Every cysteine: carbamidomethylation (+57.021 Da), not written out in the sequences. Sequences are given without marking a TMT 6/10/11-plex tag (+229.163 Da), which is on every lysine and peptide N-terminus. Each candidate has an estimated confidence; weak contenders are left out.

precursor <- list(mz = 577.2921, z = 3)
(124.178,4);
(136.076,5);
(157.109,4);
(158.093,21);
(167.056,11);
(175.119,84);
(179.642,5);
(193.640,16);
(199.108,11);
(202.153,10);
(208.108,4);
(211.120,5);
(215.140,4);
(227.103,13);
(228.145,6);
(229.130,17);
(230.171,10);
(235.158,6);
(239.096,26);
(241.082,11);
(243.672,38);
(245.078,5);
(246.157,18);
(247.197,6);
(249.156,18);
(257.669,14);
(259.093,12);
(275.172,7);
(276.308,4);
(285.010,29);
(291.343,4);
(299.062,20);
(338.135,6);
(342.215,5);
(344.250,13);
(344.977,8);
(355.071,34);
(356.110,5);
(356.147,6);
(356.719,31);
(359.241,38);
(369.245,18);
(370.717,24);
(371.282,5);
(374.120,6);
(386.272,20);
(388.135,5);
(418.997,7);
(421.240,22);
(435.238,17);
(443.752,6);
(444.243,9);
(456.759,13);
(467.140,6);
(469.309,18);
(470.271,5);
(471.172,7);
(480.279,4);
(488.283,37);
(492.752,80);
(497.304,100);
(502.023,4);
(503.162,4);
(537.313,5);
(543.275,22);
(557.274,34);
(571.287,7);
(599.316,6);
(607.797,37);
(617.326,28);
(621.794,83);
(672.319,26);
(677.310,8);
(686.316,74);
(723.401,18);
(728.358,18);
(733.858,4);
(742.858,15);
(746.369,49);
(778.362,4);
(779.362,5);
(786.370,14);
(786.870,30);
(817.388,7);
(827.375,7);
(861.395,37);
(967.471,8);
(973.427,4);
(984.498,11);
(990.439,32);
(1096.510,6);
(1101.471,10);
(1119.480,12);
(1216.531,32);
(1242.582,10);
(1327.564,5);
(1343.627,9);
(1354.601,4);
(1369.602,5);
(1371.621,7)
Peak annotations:
mz,ion
175.119,y1
246.157,y2
359.241,y3
488.283,y4
617.326,y5
746.369,y6
861.395,y7
990.439,y8
1119.480,y9
1216.531,y10
386.272,b1
193.640,b1²⁺
257.669,b2²⁺
370.717,b4²⁺
435.238,b5²⁺
984.498,b6
492.752,b6²⁺
557.274,b7²⁺
1242.582,b8
621.794,b8²⁺
1371.621,b9
686.316,b9²⁺
742.858,b10²⁺
157.109,y1-H2O
158.093,y1-NH3
228.145,y2-H2O
229.130,y2-NH3
342.215,y3-NH3
470.271,y4-H2O
599.316,y5-H2O
728.358,y6-H2O
1101.471,y9-H2O
1327.564,y11-NH3
497.304,b2-NH3
249.156,b2-NH3²⁺
723.401,b4-NH3
967.471,b6-NH3
1096.510,b7-NH3
1354.601,b9-NH3
677.310,b9-H2O²⁺
733.858,b10-H2O²⁺
1343.627,a9
571.287,parent-H2O³⁺
199.108,int(PE-CO)
227.103,int(PE)
241.082,int(EE-H2O)
245.078,int(ED)
259.093,int(EE)
338.135,int(PEE-H2O)
356.110,int(EED-H2O)
356.147,int(PEE)
374.120,int(EED)
388.135,int(EEE)
471.172,int(PEED)
503.162,int(EEDE)
230.171,whole tag
Peptide call: RQPEEDEEELAR [99%]
Elemental formula: C68[13C]4H117N20[15N]O28; Precursor error: +3.7 ppm; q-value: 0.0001; From protein: AP-3 complex subunit delta-1 (Ap3d1, O54774); Organism: Mus musculus; Observed mass: 1728.854 Da

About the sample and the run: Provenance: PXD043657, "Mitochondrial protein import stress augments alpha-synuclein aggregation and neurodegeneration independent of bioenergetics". This sample is of Mus musculus origin. Recorded for this sample: material: spinal cord, Triton X-100 insoluble fraction; extract: 0.5% Triton X-100 insoluble fraction. Proteins were digested with trypsin. Mass spectrometer: Orbitrap Fusion Lumos.